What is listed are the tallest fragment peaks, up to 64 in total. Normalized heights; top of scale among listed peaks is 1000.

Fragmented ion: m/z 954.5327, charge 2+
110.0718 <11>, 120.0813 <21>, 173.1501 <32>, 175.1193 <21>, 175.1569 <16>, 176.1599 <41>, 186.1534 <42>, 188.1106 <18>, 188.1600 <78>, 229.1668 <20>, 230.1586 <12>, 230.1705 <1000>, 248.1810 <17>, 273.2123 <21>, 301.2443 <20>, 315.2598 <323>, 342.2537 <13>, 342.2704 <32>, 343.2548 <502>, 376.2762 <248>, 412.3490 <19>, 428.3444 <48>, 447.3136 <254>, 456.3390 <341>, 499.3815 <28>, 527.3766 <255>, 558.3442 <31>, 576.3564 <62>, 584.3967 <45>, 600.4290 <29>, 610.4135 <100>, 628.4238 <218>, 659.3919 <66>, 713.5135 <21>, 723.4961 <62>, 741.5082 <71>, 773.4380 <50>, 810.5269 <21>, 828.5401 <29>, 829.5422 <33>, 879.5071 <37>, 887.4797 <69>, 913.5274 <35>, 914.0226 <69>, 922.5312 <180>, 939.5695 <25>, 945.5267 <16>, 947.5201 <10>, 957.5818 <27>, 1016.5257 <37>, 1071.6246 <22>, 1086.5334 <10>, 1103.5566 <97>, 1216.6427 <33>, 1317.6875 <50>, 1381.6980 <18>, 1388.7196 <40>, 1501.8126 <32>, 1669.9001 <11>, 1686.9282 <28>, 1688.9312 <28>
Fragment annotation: 376.2762 -> y(1) +K[+229.1629], 447.3136 -> y(2) +A, 576.3564 -> y(3) +E, 343.2548 -> b(1) +[+229.1629]-I, 456.3390 -> b(2) +L, 527.3766 -> b(3) +A, 628.4238 -> b(4) +T, 741.5082 -> b(5) +L, 828.5401 -> b(6) +S, 957.5818 -> b(7) +E, 1071.6246 -> b(8) +N, 558.3442 -> y(3)-H2O, 659.3919 -> y(4)-CH4SO, 773.4380 -> y(5)-CH4SO, 887.4797 -> y(6)-CH4SO, 1016.5257 -> y(7)-CH4SO, 1103.5566 -> y(8)-CH4SO, 1216.6427 -> y(9)-CH4SO, 1317.6875 -> y(10)-CH4SO, 1388.7196 -> y(11)-CH4SO, 1501.8126 -> y(12)-CH4SO, 610.4135 -> b(4)-H2O, 723.4961 -> b(5)-H2O, 810.5269 -> b(6)-H2O, 939.5695 -> b(7)-H2O, 315.2598 -> a(1), 428.3444 -> a(2), 499.3815 -> a(3), 600.4290 -> a(4), 713.5135 -> a(5), 922.5312 -> p-CH4SO++, 945.5267 -> p-H2O++, 230.1705 -> whole tag
Proposed peptide: [+229.1629]-ILATLSENNM[+15.9949]EAK[+229.1629]
P(correct): 99%
Modifications: a TMT 6/10/11-plex tag on the N-terminus, oxidation on M10 and a TMT 6/10/11-plex tag on K13
Elemental formula: C76[13C]8H144N18[15N]2O27S
Calculated monoisotopic mass: 1907.0440 Da
Mass error: +3.6 ppm
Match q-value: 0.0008
Protein: Large ribosomal subunit protein mL46 (Mrpl46, Q9EQI8)
Location: 189-201
Organism: Mus musculus
Order taken from the database: N9-M10

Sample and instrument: Species: Mus musculus. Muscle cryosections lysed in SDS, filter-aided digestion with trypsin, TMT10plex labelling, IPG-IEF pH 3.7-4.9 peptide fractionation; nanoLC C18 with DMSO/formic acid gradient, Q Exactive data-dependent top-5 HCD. Experimental condition: strain: C57BL/6 background; material: tibialis anterior muscle; health: mixed: healthy and Duchenne muscular dystrophy models; time: 16 weeks of age; multiplexed genotypes: wild type, mdx, mdx52 (3 mice each); fraction: IEF fraction 56. Enzyme: trypsin. These are HCD spectra acquired on Q Exactive.